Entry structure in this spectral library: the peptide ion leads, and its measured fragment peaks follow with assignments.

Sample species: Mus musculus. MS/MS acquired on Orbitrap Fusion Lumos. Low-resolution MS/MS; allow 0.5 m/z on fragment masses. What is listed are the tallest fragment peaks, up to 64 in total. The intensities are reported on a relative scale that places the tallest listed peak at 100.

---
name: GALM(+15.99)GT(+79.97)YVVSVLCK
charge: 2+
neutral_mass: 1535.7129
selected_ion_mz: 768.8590
mass_to_charge: [242.0, 243.1, 197.0, 549.3, 911.5, 250.2, 377.2, 910.4, 1069.6, 550.7, 1068.6, 136.1, 180.1, 483.4, 264.1, 462.7, 175.1, 363.1, 507.3, 696.6, 187.1, 648.4, 689.3, 589.2, 147.1, 576.0, 129.1, 553.1, 798.3, 158.9, 245.1, 355.2, 706.4, 609.1, 1011.5, 288.1, 540.1, 747.3, 993.5, 240.3, 646.0, 403.1, 1151.6, 278.0, 631.3, 140.9, 522.5, 476.1, 258.1, 684.9, 602.0, 571.2, 590.9, 470.1, 460.2, 227.9, 1022.2, 364.2, 863.4, 425.1, 268.3, 465.0, 637.4, 586.2]
rel_int: [100, 70, 69, 67, 65, 63, 56, 55, 55, 47, 47, 47, 45, 42, 41, 40, 40, 39, 39, 38, 37, 36, 35, 35, 34, 34, 33, 33, 33, 32, 32, 32, 32, 31, 31, 31, 31, 30, 29, 29, 29, 28, 28, 28, 28, 28, 27, 27, 27, 27, 27, 27, 26, 26, 26, 26, 26, 26, 26, 25, 25, 25, 25, 25]
ann: ["b3", null, null, "y5", null, "y2", null, "y8", null, null, null, "Y immonium", null, null, null, null, null, "y3", null, null, null, "y6", null, null, "y1", null, "b2", null, null, null, null, null, null, null, null, null, null, "y7", "y9-H3PO4", null, null, null, null, null, "y6-NH3", null, null, null, null, null, null, null, null, null, null, null, null, null, null, null, null, null, null, null]
Assignment confidence: high, 95%